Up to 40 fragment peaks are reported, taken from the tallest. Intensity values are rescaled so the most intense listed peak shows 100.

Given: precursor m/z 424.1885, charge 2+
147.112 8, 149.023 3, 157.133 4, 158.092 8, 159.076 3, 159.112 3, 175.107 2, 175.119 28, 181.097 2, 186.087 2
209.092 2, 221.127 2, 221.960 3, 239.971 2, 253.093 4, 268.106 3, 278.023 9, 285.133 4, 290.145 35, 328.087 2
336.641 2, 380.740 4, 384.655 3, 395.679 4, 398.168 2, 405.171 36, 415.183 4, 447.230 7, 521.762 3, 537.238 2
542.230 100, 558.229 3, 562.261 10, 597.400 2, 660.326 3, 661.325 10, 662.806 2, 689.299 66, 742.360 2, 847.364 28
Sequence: GTFHDDR
ID confidence: 0.99
Elemental formula: C35H50N12O13
Calculated monoisotopic mass: 846.3620 Da
Share of listed intensity explained: 76%
Protein match: Isoform 3 of Bcl-2-associated transcription factor 1 (BCLAF1, Q9NYF8-3)
Species: Homo sapiens
Measured neutral mass: 846.362 Da
Order taken from the database: none
Annotated peaks: 542.230 y4, 689.299 y5, 405.171 y3, 290.145 y2, 175.119 y1, 847.364 parent, 158.092 y1-NH3, 395.679 y6++, 415.183 parent-H2O++, 285.133 FH internal, 253.093 HD internal, 159.076 b2, 558.229 b5, 336.641 y5-NH3++

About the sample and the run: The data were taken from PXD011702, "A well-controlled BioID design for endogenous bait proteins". The sample material stems from Homo sapiens. HCT116 cells, doxorubicin 1 µM and biotin 50 µM for 24 h, RIPA lysis, streptavidin bead enrichment of biotinylated proteins, on-bead trypsin digestion, label-free LC-MS/MS on Q Exactive (HCD). Proteolytic enzyme: trypsin. The instrument was Q Exactive. Multiply charged fragments may be listed at their singly charged m/z, since the data were charge-deconvoluted.